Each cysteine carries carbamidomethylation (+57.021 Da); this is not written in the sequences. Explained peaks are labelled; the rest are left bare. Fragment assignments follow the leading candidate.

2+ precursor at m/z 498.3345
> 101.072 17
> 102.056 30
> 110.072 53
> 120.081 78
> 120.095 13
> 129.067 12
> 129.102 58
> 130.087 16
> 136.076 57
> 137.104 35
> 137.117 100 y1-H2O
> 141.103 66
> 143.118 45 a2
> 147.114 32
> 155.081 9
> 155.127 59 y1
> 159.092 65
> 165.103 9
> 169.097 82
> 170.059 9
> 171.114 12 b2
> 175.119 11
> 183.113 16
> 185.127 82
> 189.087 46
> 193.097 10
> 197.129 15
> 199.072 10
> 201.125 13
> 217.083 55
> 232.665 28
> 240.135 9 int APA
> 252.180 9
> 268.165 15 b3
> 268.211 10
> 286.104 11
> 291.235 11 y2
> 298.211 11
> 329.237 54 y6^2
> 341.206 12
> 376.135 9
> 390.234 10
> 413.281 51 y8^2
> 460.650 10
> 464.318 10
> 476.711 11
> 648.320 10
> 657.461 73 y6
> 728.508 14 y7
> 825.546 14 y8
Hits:
1. VAPAPAVVK(+8.01)K(+8.01)	99%
Molecular formula: C34[13C]12H82N8[15N]4O11
Calculated mass: 994.6510 Da
Precursor mass error: +3.5 ppm
Share of listed intensity explained: 31%
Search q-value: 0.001
Measured neutral mass: 994.654 Da
Stretches of unproven order: V1-A2, P5-V8

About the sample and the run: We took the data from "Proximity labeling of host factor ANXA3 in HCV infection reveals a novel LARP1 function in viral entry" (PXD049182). Sample conditions: organism: Homo sapiens; hepatitis C virus; strain: Huh7.5; material: cell lysate streptavidin pull-down; extract: biotinylated proteins, streptavidin enrichment, in-gel trypsin digest. Proteins were cut into peptides with trypsin. The mass spectrometer used was Q Exactive, with HCD as the fragmentation method.